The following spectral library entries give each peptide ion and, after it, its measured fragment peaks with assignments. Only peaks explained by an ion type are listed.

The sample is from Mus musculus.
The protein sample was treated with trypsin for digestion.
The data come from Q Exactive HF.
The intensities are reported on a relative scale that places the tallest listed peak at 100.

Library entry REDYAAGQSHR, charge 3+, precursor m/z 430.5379
136.076 34 "Y immonium"
158.092 10 "y1-17"
175.119 74 "y1"
255.624 10 "y4-17(2+)"
312.178 13 "y2"
399.209 48 "y3"
401.177 83 "b3"
510.243 9 "y4-17"
527.266 16 "y4"
564.240 100 "b4"
584.289 76 "y5"
607.282 23 "a5"
635.277 86 "b5"
638.300 12 "y6-17"
655.325 43 "y6"
678.321 16 "a6"
706.314 15 "b6"
763.338 11 "b7"
Posterior probability: 99%

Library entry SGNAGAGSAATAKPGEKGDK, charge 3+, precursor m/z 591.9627
145.060 27 "b2"
147.112 18 "y1"
243.109 16 "GNA internal"
259.103 63 "b3"
330.140 18 "b4"
370.134 16 "b5-17"
412.218 16 "KPGE internal"
447.257 15 "y4"
586.814 15 "y12(2+)"
650.333 16 "y14-17(2+)"
658.843 50 "y14(2+)"
712.363 19 "y7-18"
722.873 37 "y16(2+)"
730.370 100 "y7"
858.465 19 "y8"
929.507 24 "y9"
1030.548 33 "y10"
1101.600 20 "y11"
1172.626 20 "y12"
Posterior probability: 99%

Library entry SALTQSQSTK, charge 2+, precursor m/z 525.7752
130.086 9 "y1-17"
131.081 47 "a2"
147.112 12 "y1"
159.076 34 "b2"
171.076 5 "ST-18 internal"
187.144 11 "LT-28 internal"
189.087 5 "ST internal"
197.128 9 "LT-18 internal"
215.139 13 "LT internal"
216.097 8 "QS internal"
230.113 10 "TQ internal"
248.160 9 "y2"
254.149 5 "b3-18"
272.160 11 "b3"
317.144 4 "TQS internal"
335.192 20 "y3"
355.198 5 "b4-18"
373.207 11 "b4"
381.193 4 "y7-18(2+)"
437.736 5 "y8-18(2+)"
446.224 9 "y4-17"
463.250 7 "y4"
473.255 5 "y9-18(2+)"
516.771 4 "prec-18(2+)"
550.282 49 "y5"
660.329 9 "y6-18"
661.313 20 "y6-17"
678.341 31 "y6"
761.376 9 "y7-18"
779.388 100 "y7"
874.461 9 "y8-18"
892.471 34 "y8"
Posterior probability: 99%